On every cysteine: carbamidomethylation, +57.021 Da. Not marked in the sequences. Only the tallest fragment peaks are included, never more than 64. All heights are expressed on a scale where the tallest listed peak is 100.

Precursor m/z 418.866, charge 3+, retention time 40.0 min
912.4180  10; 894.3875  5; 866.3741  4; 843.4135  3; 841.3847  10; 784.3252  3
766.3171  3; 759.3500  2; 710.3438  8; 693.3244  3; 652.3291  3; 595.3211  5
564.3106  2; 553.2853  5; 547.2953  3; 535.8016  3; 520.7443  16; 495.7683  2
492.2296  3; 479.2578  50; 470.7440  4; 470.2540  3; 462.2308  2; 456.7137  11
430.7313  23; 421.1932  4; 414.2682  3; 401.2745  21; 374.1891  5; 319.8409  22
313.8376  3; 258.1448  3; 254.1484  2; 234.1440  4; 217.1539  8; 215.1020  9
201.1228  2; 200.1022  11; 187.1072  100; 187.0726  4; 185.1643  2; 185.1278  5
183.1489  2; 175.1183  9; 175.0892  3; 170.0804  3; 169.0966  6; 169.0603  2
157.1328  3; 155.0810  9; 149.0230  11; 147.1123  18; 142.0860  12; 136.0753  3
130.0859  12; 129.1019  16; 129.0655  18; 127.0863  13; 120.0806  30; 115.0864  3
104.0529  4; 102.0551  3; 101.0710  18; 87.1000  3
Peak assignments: 187.1072 (a2), 147.1123 (y1), 129.1019 (y1-H2O), 520.7443 (y9++), 130.0859 (y1-NH3), 456.7137 (y7++), 200.1022 (internal GAA), 912.4180 (y7), 841.3847 (y6), 215.1020 (b2), 710.3438 (y5), 595.3211 (y4), 421.1932 (y6++), 104.0529 (imm. M), 136.0753 (imm. Y), 492.2296 (y8++), 102.0551 (imm. E), 693.3244 (y5-NH3), 258.1448 (y2-H2O)
Assignment: DVGAAMDRYEK
Posterior probability: 90%
Alternatives: n/a
Formula: C52H83N15O19S | Calculated mass: 1253.5710 Da | Source protein: Arginine--tRNA ligase, cytoplasmic (YDR341C, Q05506) | Protein's organism: Saccharomyces cerevisiae

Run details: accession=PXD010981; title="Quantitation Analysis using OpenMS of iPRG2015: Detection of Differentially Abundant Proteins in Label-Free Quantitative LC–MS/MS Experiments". Sample source (organism): Saccharomyces cerevisiae. Proteins were proteolysed with trypsin. Tandem mass spectra were obtained on Q Exactive by means of HCD fragmentation.